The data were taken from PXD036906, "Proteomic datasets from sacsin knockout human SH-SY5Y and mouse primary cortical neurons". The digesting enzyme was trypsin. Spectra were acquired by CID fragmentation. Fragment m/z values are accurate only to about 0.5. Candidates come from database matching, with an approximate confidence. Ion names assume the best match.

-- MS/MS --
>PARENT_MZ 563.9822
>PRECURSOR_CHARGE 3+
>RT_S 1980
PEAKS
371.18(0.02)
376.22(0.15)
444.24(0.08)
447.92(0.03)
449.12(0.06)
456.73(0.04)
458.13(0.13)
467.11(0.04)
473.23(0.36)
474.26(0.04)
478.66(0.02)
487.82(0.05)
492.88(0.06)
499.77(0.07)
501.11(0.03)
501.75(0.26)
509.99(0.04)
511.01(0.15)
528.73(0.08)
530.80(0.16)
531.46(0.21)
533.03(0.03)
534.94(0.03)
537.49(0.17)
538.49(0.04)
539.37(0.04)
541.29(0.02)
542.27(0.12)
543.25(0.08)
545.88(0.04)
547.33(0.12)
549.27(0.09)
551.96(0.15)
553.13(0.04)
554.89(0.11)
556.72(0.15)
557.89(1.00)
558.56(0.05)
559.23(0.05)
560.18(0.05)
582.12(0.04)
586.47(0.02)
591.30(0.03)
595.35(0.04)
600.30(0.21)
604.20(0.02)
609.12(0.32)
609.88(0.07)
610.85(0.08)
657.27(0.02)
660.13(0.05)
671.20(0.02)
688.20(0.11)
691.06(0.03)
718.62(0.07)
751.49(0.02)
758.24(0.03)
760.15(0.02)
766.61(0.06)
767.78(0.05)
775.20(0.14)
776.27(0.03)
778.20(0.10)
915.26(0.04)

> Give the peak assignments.
y1: 376.22
y2: 473.23
y4: 688.20
y5: 775.20
b3: 604.20
b5: 778.20
b6: 915.26
b6^2: 458.13
b7^2: 501.75
b9^2: 609.12
b8-H2O^2: 556.72
y9^2 or b9-H2O^2: 600.30
prec-H2O^3: 557.89
y2 isotope: 474.26
y5 isotope: 776.27

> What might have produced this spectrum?
[TMT6plex]-FNLSSHSQSPK[TMT6plex] (prob. 99%)

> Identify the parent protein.
Anaphase-promoting complex subunit 1 (Anapc1, P53995), residues 369 to 379.

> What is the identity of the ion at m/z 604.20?
m/z 604.20, ion b3, the first 3 residues (FNL), charge 1+.

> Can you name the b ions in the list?
b3, b5, b6, b7 and b9.